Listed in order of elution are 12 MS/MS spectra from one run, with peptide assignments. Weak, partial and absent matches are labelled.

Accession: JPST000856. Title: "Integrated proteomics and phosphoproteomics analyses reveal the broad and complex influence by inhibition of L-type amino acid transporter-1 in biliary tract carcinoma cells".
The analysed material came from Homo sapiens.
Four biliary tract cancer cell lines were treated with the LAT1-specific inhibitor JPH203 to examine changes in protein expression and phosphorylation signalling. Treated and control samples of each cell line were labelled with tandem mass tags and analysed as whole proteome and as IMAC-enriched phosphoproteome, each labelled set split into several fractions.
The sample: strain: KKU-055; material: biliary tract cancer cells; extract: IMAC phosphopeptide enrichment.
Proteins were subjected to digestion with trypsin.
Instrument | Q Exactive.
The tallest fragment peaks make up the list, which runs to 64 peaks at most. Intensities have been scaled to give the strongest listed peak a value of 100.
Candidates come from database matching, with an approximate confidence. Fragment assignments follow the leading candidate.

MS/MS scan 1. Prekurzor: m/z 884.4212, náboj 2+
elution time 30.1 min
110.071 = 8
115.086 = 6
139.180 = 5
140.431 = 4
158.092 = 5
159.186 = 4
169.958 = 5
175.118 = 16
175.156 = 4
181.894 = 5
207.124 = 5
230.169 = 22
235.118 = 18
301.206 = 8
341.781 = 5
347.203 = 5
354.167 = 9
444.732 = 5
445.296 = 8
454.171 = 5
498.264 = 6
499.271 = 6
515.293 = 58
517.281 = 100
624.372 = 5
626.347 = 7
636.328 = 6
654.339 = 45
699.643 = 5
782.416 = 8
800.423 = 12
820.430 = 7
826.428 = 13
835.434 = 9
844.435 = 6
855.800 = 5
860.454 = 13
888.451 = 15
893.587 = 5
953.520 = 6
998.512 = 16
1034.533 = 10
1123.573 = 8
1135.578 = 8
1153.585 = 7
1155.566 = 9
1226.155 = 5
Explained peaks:
110.07  imm. H
158.09  y1-NH3
175.12  y1
207.12  int HP-CO
230.17  cleaved tag
235.12  int HP
301.21  b1
347.20  y3
498.26  y5-NH3
499.27  b3-H2O
515.29  y5
517.28  b3
626.35  a4
636.33  b4-H2O
654.34  b4
782.42  y8-H3PO4
835.43  precursor-H3PO4++
860.45  a6
888.45  b6
1153.59  y11-H3PO4
1155.57  b9-H3PO4
Leading candidate: [+229.1629]-ATDHPHPST[+79.9663]PATAR (90%); [+229.1629]-ATDHPHPS[+79.9663]TPATAR (10%)
The doubt is over which residue is modified.
Modified residues: a TMT 6/10/11-plex tag on the N-terminus and phosphorylation on T9; Theoretical neutral mass: 1766.8304 Da; Matched intensity: 69%; Protein match: Citron Rho-interacting kinase (CIT, O14578); Organism: Homo sapiens

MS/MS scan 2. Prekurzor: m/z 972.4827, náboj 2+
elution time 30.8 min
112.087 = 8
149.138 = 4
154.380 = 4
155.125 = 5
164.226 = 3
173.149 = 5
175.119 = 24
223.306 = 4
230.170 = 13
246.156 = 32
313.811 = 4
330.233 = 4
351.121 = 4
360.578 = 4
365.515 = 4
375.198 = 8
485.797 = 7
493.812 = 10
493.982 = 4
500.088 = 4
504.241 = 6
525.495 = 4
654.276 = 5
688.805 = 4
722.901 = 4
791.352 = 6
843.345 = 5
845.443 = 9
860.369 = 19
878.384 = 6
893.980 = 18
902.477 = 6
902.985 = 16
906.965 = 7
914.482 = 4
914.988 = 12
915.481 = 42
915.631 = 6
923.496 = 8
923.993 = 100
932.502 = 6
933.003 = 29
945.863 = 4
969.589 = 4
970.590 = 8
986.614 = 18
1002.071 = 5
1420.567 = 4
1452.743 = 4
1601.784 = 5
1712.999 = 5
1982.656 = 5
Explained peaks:
112.09  imm. R-NH3
175.12  y1
230.17  cleaved tag
246.16  y2
330.23  a1
375.20  y3
504.24  y4
791.35  y7
860.37  y8-H3PO4
923.50  precursor-H3PO4++
969.59  b4-NH3
986.61  b4
Leading candidate: [+229.1629]-QRK[+229.1629]DS[+79.9663]ASEEEAR (90%); [+229.1629]-QRK[+229.1629]DSAS[+79.9663]EEEAR (10%)
The doubt is over which residue is modified.
Modified residues: a TMT 6/10/11-plex tag on the N-terminus, a TMT 6/10/11-plex tag on K3 and phosphorylation on S5; Theoretical neutral mass: 1942.9515 Da; Matched intensity: 28%; Protein match: Cell growth-regulating nucleolar protein (LYAR, Q9NX58); Organism: Homo sapiens

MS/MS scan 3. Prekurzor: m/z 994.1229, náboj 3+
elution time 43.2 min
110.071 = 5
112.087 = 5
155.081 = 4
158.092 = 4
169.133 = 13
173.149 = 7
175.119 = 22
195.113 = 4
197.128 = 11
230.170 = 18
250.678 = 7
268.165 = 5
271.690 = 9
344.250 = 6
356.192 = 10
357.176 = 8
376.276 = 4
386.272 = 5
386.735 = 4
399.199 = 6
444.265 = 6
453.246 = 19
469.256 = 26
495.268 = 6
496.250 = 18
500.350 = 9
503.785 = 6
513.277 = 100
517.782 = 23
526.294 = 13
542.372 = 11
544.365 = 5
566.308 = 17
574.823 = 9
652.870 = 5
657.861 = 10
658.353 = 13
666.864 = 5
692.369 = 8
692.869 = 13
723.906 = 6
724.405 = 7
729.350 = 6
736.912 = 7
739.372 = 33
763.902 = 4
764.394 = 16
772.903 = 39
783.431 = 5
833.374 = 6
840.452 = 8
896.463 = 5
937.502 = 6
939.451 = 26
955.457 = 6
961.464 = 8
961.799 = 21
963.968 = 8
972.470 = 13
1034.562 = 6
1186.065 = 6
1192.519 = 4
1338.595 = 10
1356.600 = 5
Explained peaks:
112.09  imm. R-NH3
155.08  int GP
158.09  y1-NH3
175.12  y1
195.11  int PP
230.17  cleaved tag
271.69  b2++
386.27  b1
399.20  y4-NH3
469.26  b6-NH3++
495.27  y5-H2O
496.25  y5-NH3
513.28  y5
517.78  b7-NH3++
526.29  b7++
542.37  b2
566.31  b8-NH3++
574.82  b8++
657.86  b10-H2O++
658.35  b10-NH3++
666.86  b10++
739.37  y7
763.90  b12-H2O++
764.39  b12-NH3++
772.90  b12++
783.43  b4-NH3
840.45  b5-NH3
937.50  b6-NH3
939.45  y9
961.46  precursor-H3PO4+++
961.80  precursor-H3PO4+++ 13C
972.47  b17-H3PO4++
1034.56  b7-NH3
1338.60  y14-H3PO4
Leading candidate: [+229.1629]-RREEGPPPPSPDGASS[+79.9663]DAEPEPPSGR (45%); [+229.1629]-RREEGPPPPSPDGAS[+79.9663]SDAEPEPPSGR (35%); [+229.1629]-RREEGPPPPS[+79.9663]PDGASSDAEPEPPSGR (10%)
The doubt is over which residue is modified.
Protein match: Structural maintenance of chromosomes protein 4 (SMC4, Q9NTJ3); Organism: Homo sapiens

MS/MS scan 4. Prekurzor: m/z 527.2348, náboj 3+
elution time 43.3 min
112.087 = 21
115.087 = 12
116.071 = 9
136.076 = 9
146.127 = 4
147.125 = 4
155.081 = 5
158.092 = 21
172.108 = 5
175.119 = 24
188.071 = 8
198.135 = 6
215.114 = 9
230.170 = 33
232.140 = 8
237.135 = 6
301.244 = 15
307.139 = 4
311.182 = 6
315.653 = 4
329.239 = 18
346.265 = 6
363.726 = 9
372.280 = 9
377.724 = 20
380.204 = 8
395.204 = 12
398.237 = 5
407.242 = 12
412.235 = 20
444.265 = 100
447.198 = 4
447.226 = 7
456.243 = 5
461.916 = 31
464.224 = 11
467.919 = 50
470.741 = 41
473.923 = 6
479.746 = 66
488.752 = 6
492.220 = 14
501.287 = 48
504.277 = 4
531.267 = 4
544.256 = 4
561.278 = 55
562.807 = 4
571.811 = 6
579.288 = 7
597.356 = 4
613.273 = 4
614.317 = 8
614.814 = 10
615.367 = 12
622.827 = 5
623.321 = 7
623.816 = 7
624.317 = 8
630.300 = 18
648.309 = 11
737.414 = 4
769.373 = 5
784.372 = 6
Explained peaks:
112.09  imm. R-NH3
136.08  imm. Y
155.08  int GP
158.09  y1-NH3
175.12  y1
215.11  y2-NH3
230.17  cleaved tag
232.14  y2
301.24  a1
311.18  int GPR
329.24  b1
377.72  b5++
395.20  y3
412.24  b6-H3PO4++
444.27  b2
464.22  y4-H3PO4
501.29  b3
544.26  b8-H3PO4++
561.28  y5-H3PO4
737.41  b5-NH3
Leading candidate: [+229.1629]-VDGPRS[+79.9663]PS[+79.9663]YGR (99%)
Modified residues: a TMT 6/10/11-plex tag on the N-terminus, phosphorylation on S6 and phosphorylation on S8; Theoretical neutral mass: 1578.6796 Da; Matched intensity: 48%; Protein match: Serine/arginine-rich splicing factor 1 (SRSF1, Q07955); Organism: Homo sapiens

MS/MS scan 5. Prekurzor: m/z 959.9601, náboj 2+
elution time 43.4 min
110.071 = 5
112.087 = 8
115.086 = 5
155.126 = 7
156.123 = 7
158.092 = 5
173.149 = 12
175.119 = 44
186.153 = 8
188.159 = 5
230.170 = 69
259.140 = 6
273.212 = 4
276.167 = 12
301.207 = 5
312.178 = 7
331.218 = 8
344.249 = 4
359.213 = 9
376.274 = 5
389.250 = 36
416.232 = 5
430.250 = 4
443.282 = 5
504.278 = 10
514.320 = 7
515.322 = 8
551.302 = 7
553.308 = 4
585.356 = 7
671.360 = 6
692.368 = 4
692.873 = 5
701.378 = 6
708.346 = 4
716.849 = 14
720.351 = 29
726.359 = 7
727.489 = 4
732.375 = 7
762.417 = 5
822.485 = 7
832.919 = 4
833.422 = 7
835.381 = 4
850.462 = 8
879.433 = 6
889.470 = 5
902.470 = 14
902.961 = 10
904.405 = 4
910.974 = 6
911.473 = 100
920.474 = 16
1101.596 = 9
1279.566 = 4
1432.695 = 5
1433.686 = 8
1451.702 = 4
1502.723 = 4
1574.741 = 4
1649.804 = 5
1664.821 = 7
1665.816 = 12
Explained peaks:
112.09  imm. R-NH3
158.09  y1-NH3
175.12  y1
230.17  cleaved tag
259.14  y2-NH3
276.17  y2
331.22  a1
359.21  b1
389.25  y3
416.23  b2
504.28  y4
551.30  b7-H3PO4++
716.85  b10-H3PO4++
720.35  y6
835.38  y7
904.41  y8-H3PO4
910.97  precursor-H3PO4++
1101.60  b7-H3PO4
1432.70  b10-H3PO4
Leading candidate: [+229.1629]-EGGSK[+229.1629]S[+79.9663]DSEDITR (70%); [+229.1629]-EGGS[+79.9663]K[+229.1629]SDSEDITR (25%)
The doubt is over which residue is modified.
Protein match: Homeobox protein Meis1 (MEIS1, O00470); Organism: Homo sapiens

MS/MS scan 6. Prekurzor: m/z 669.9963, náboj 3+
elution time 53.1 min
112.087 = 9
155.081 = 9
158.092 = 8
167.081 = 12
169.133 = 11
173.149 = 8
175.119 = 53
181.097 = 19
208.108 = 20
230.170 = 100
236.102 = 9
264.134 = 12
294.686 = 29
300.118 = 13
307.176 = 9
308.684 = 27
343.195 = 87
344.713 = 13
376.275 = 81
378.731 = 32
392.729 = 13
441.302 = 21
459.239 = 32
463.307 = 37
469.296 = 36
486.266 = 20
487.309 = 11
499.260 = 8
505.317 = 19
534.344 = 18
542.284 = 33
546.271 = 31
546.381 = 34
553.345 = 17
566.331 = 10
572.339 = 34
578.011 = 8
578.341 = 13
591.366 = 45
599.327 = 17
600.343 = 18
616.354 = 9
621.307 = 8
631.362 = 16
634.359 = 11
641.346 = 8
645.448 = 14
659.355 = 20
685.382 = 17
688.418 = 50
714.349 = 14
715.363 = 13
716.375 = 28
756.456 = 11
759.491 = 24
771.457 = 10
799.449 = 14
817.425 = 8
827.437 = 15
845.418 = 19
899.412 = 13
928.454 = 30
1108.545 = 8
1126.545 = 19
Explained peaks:
112.09  imm. R-NH3
158.09  y1-NH3
175.12  y1
230.17  cleaved tag
300.12  int PSD
308.68  b3++
343.20  b4-H3PO4++
392.73  b5-H3PO4++
486.27  y4
542.28  b8-H3PO4++
616.35  b3
685.38  b4-H3PO4
714.35  y6
827.44  y7
1108.55  y10-H2O
1126.55  y10
Leading candidate: [+229.1629]-RTES[+79.9663]VPSDINNPVDR (99%)
Modified residues: a TMT 6/10/11-plex tag on the N-terminus and phosphorylation on S4; Theoretical neutral mass: 2006.9625 Da; Matched intensity: 32%; Protein match: Kinase suppressor of Ras 1 (KSR1, Q8IVT5); Organism: Homo sapiens

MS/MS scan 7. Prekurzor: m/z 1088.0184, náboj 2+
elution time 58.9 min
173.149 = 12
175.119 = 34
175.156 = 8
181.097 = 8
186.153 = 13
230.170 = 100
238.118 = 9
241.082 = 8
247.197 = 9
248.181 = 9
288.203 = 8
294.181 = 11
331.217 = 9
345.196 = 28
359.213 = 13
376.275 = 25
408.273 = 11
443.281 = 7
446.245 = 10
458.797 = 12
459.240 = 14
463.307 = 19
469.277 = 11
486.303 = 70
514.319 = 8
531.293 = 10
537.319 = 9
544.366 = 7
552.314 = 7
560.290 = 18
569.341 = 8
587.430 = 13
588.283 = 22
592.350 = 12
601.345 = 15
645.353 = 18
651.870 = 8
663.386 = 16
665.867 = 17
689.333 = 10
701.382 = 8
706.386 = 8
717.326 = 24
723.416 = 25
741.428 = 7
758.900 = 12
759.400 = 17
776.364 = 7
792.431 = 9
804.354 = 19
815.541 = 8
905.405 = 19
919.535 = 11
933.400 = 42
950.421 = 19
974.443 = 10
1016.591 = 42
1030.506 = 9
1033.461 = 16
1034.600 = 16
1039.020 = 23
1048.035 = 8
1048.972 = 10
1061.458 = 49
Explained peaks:
175.12  y1
230.17  cleaved tag
288.20  y2
294.18  int PPV
345.20  b1
459.24  b2
469.28  y4-NH3
486.30  y4
560.29  a3
569.34  y5-H3PO4
588.28  b3
689.33  a4
717.33  b4
723.42  y7-H3PO4
776.36  a5
804.35  b5
905.41  a6
919.54  y9-H3PO4
933.40  b6
1016.59  y10-H3PO4
1033.46  a7
1039.02  precursor-H3PO4++
1061.46  b7
Leading candidate: [+229.1629]-DNEESEQPPVPGT[+79.9663]PTLR (90%)
Modified residues: a TMT 6/10/11-plex tag on the N-terminus and phosphorylation on T13; Theoretical neutral mass: 2174.0095 Da; Matched intensity: 57%; Protein match: ATP-binding cassette sub-family C member 4 (ABCC4, O15439); Organism: Homo sapiens

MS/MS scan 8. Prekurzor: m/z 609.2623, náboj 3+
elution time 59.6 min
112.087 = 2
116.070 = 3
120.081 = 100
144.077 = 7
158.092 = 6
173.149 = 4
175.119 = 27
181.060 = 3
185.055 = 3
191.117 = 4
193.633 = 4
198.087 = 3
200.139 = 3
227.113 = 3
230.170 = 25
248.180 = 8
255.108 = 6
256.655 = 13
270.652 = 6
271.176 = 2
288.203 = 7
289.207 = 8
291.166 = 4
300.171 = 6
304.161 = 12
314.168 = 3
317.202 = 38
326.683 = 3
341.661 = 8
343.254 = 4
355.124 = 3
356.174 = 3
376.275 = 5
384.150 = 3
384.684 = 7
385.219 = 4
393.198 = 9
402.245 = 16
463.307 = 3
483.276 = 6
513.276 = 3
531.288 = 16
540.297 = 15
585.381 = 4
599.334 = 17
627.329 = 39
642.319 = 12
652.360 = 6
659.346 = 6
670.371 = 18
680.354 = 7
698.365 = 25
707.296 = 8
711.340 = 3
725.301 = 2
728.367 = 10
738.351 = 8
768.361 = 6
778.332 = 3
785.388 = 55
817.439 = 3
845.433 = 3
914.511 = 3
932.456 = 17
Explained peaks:
112.09  imm. R-NH3
120.08  imm. F
158.09  y1-NH3
175.12  y1
230.17  cleaved tag
271.18  y2-NH3
288.20  y2
289.21  a1
317.20  b1
385.22  y3-NH3
393.20  y7-H3PO4++
402.25  y3
483.28  b3-H3PO4
513.28  y4-H2O
531.29  y4
540.30  b4-H3PO4
627.33  b5-H3PO4
642.32  y5-NH3
659.35  y5
698.37  b6-H3PO4
707.30  b5-H2O
725.30  b5
728.37  y6-H3PO4
778.33  b6-H2O
785.39  y7-H3PO4
845.43  b7-H3PO4
932.46  y8-H3PO4
Leading candidate: [+229.1629]-SPS[+79.9663]GSAFGS[+79.9663]QENLR (95%)
Modified residues: a TMT 6/10/11-plex tag on the N-terminus, phosphorylation on S3 and phosphorylation on S9; Theoretical neutral mass: 1824.7648 Da; Matched intensity: 69%; Protein match: Dedicator of cytokinesis protein 7 (DOCK7, Q96N67); Organism: Homo sapiens

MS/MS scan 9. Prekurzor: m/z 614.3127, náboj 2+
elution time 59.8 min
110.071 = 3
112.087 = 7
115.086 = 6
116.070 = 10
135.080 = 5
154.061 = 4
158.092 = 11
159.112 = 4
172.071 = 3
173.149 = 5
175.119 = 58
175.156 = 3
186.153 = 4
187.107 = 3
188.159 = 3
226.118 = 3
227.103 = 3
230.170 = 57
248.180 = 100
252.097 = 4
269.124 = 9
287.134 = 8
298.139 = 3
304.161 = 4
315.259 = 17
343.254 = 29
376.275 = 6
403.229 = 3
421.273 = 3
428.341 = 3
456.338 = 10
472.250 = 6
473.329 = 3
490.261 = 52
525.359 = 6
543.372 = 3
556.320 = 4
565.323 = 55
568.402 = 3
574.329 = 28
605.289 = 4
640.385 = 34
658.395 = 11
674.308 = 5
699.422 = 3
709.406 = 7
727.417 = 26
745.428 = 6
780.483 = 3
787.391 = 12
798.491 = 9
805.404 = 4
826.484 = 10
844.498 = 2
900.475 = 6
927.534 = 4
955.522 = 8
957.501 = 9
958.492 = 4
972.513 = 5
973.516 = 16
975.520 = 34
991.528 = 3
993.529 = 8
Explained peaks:
112.09  imm. R-NH3
158.09  y1-NH3
159.11  int SV-CO
175.12  y1
187.11  int SV
230.17  cleaved tag
287.13  y2-NH3
304.16  y2
315.26  a1
343.25  b1
403.23  y3
428.34  a2
456.34  b2
472.25  y4-H2O
490.26  y4
525.36  b3-H3PO4
565.32  precursor-H3PO4++
605.29  y5
640.39  b4-H3PO4
674.31  y6-H3PO4
727.42  b5-H3PO4
787.39  y7-H3PO4
826.48  b6-H3PO4
955.52  b7-H3PO4
Leading candidate: [+229.1629]-LIS[+79.9663]DSVER (85%); [+229.1629]-LISDS[+79.9663]VER (15%)
The doubt is over which residue is modified.
Modified residues: a TMT 6/10/11-plex tag on the N-terminus and phosphorylation on S3; Theoretical neutral mass: 1226.6111 Da; Matched intensity: 55%; Protein match: Zinc finger CCCH domain-containing protein 13 (ZC3H13, Q5T200); Organism: Homo sapiens

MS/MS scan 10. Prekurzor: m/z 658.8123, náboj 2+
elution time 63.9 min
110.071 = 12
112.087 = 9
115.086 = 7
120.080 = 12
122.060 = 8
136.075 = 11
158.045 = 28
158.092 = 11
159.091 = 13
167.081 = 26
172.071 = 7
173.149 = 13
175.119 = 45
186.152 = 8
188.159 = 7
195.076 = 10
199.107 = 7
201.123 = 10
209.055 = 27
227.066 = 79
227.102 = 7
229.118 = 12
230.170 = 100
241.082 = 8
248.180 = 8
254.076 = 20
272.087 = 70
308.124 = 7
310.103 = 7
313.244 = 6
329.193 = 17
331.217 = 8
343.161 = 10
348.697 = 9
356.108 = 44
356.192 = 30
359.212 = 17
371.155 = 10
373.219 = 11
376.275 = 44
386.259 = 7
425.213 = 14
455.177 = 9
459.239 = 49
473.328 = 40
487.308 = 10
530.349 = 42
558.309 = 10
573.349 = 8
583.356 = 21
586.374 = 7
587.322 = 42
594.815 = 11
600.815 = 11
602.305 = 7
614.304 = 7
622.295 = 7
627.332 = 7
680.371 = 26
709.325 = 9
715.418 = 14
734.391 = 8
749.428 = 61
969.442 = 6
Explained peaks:
112.09  imm. R-NH3
120.08  imm. F
158.09  y1-NH3
175.12  y1
230.17  cleaved tag
329.19  y3
331.22  a1
359.21  b1
587.32  b3
734.39  b4
Leading candidate: [+229.1629]-ELDFSS[+79.9663]PGR (60%); [+229.1629]-ELDFS[+79.9663]SPGR (25%)
The doubt is over which residue is modified.
Protein match: C2 domain-containing protein 3 (C2CD3, Q4AC94); Organism: Homo sapiens

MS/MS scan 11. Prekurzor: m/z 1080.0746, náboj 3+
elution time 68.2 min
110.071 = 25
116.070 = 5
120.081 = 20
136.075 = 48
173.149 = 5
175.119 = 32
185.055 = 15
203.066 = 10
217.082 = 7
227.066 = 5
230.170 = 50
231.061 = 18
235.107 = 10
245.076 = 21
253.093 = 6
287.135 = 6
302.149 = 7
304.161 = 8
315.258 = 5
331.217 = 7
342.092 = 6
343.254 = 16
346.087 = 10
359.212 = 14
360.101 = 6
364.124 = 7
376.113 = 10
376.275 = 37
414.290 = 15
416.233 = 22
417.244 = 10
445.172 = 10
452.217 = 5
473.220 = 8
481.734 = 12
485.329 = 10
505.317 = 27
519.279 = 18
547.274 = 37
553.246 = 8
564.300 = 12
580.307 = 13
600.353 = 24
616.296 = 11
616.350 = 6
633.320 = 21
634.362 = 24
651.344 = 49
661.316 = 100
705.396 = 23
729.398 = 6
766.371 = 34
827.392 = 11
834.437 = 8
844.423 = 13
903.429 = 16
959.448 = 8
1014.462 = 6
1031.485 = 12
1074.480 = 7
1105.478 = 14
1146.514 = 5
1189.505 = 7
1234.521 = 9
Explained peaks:
110.07  imm. H
136.08  imm. Y
175.12  y1
217.08  int DE-CO
227.07  int DE-H2O
230.17  cleaved tag
235.11  int YA
245.08  int DE
253.09  int HD
287.14  y2-NH3
304.16  y2
331.22  a1
342.09  int DED-H2O
359.21  b1
360.10  int DED
416.23  b2
417.24  y3
452.22  y7++
519.28  a3
547.27  b3
580.31  y4
633.32  a4
651.34  y5
661.32  b4
766.37  y6
827.39  b6-H3PO4
903.43  y7
1014.46  y8-NH3
1031.49  y8
1105.48  b8-H3PO4
1146.51  y9
1234.52  b9-H3PO4
Leading candidate: [+229.1629]-EGMNPS[+79.9663]YDEYADS[+79.9663]DEDQHDAYLER (55%); [+229.1629]-EGMNPS[+79.9663]YDEY[+79.9663]ADSDEDQHDAYLER (45%)
The doubt is over which residue is modified.
Protein match: FACT complex subunit SSRP1 (SSRP1, Q08945); Organism: Homo sapiens

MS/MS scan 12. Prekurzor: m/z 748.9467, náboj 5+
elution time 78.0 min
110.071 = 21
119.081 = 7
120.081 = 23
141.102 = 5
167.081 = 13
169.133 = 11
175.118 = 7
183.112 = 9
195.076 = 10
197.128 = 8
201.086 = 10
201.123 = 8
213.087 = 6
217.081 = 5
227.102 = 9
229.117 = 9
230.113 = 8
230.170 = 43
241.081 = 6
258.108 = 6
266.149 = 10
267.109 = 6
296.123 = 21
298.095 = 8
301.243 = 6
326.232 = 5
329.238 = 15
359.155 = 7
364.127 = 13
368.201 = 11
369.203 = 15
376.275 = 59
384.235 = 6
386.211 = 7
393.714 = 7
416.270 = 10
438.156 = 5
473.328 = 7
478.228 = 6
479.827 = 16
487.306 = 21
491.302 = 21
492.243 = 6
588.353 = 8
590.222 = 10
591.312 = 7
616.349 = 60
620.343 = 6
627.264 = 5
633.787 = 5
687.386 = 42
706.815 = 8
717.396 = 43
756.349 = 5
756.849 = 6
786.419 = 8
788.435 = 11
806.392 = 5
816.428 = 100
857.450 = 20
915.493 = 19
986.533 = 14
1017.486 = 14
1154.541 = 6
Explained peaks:
110.07  imm. H
169.13  int PV-CO
183.11  int VT-H2O
197.13  int PV
201.09  int AE
201.12  int VT
227.10  int PE
229.12  int EV
230.11  int TQ
230.17  cleaved tag
258.11  int QE
267.11  int EH
298.10  int HC[+57.0215]
301.24  a1
329.24  b1
359.16  int TQE
364.13  int PVS[+79.9663]
376.28  y1
393.71  y5-H3PO4++
416.27  b2
487.31  b3
491.30  y2
588.35  a4
590.22  int PVS[+79.9663]PE
616.35  b4
620.34  y3
687.39  b5
706.82  y10-H3PO4++
717.40  y4
756.35  y11-H3PO4++
756.85  y11-H3PO4++ 13C
786.42  y5-H3PO4
788.44  a6
816.43  b6
857.45  y6-H3PO4
915.49  b7
986.53  b8
1017.49  y7-H3PO4
1154.54  y8-H3PO4
Leading candidate: [+229.1629]-VSAEAEVAPVS[+79.9663]PEVTQEVVEEHC[+57.0215]AS[+79.9663]PEDK[+229.1629] (85%); [+229.1629]-VSAEAEVAPVSPEVT[+79.9663]QEVVEEHC[+57.0215]AS[+79.9663]PEDK[+229.1629] (15%)
The doubt is over which residue is modified.
Modified residues: a TMT 6/10/11-plex tag on the N-terminus, phosphorylation on S11, carbamidomethylation on C23, phosphorylation on S25 and a TMT 6/10/11-plex tag on K29; Theoretical neutral mass: 3739.6983 Da; Matched intensity: 76%; Protein match: Microtubule-associated protein 1B (MAP1B, P46821); Organism: Homo sapiens